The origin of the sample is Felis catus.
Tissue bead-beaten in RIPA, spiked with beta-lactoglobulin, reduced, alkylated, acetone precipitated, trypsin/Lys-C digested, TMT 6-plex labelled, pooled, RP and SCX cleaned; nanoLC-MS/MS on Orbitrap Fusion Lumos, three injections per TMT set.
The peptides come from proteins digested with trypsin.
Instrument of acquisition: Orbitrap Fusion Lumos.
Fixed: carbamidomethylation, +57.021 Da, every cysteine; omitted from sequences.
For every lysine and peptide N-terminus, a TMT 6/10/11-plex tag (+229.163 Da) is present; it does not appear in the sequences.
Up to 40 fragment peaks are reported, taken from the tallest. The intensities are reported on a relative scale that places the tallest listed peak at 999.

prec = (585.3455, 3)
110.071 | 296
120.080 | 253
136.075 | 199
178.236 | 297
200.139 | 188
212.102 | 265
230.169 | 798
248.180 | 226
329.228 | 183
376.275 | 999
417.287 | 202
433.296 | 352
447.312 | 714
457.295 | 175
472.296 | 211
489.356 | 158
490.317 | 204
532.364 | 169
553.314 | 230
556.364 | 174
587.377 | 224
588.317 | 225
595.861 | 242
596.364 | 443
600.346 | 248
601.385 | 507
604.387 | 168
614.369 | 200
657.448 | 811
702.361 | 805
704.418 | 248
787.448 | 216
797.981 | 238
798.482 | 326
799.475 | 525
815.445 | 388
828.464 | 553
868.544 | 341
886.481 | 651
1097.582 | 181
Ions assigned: {"230.169": "cleaved tag", "329.228": "y(4)++", "376.275": "y(1)", "447.312": "y(2)", "588.317": "b(3)", "657.448": "y(4)", "702.361": "b(4)", "787.448": "a(5)", "815.445": "b(5)", "868.544": "y(6)", "886.481": "b(6)", "1097.582": "b(8)"}
Best hit: TQENIAPNPLAK
ID confidence: firm
Molecular formula: C72[13C]8H134N18[15N]2O23
Mass error: +0.4 ppm
Intensity explained: 46%
Protein: Organic solute carrier partner 1 (OSCP1, A0ABI7YXZ9)